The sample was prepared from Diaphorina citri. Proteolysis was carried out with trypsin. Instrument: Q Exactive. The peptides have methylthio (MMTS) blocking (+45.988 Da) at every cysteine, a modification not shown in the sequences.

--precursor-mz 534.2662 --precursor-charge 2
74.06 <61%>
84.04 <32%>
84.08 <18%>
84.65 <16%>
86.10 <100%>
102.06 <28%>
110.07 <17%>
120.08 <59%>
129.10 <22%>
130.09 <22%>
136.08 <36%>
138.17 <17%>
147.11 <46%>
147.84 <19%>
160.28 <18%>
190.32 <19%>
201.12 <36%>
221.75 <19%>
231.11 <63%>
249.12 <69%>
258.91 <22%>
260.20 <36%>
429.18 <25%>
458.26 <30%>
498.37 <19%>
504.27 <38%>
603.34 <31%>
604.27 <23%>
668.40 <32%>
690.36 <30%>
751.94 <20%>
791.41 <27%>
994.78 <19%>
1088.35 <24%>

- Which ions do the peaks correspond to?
  74.06,imm T
84.04,imm E-H2O
84.08,imm K-NH3
86.10,imm L/I
102.06,a1
120.08,imm F
129.10,y1-H2O
130.09,y1-NH3
147.11,y1
249.12,a2
260.20,y2
504.27,y4
603.34,y5
690.36,y6
791.41,y7

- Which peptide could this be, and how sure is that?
  EFTSVDEIK, probability 0.99